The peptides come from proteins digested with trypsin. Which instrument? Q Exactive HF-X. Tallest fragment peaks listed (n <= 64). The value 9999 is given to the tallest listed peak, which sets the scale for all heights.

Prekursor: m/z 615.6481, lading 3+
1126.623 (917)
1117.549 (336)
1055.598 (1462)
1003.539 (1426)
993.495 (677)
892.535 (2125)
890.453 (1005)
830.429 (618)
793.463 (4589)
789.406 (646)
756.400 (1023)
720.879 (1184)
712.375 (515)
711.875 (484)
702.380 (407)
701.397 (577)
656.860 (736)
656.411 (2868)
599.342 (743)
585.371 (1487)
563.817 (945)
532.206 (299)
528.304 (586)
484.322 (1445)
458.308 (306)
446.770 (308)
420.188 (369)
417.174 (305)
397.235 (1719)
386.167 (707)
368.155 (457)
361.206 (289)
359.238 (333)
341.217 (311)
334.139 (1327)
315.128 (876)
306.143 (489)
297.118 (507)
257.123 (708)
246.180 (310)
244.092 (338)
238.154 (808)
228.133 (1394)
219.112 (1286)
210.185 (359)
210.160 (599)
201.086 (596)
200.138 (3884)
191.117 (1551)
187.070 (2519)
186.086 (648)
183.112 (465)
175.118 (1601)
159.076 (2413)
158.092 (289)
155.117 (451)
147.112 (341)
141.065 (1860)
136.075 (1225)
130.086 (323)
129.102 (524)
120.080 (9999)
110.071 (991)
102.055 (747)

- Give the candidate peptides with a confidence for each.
  1) GEFAENAAYVHATPVIR [0.99]

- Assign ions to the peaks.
  102.055 immonium E; 110.071 immonium H; 120.080 immonium F; 136.075 immonium Y; 158.092 y_1-NH3+; 159.076 a_2+; 175.118 y_1+; 186.086 internal-NA; 187.070 b_2+; 191.117 internal-FA-CO; 201.086 internal-AE; 219.112 internal-FA; 244.092 internal-EN; 257.123 internal-NAA; 297.118 internal-AEN-H2O; 306.143 a_3+; 315.128 internal-AEN; 334.139 b_3+; 386.167 internal-AENA; 397.235 y_7++; 420.188 internal-NAAY; 446.770 y_8++; 484.322 y_4+; 528.304 y_9++; 563.817 y_10++; 585.371 y_5+; 599.342 y_11++; 656.411 y_6+; 711.875 y_13-H2O++; 712.375 y_13-NH3++; 720.879 y_13++; 756.400 y_14++; 793.463 y_7+; 892.535 y_8+; 1055.598 y_9+; 1126.623 y_10+

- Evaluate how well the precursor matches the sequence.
  The calculated value is m/z 615.6478, and the resulting error is +0.4 ppm.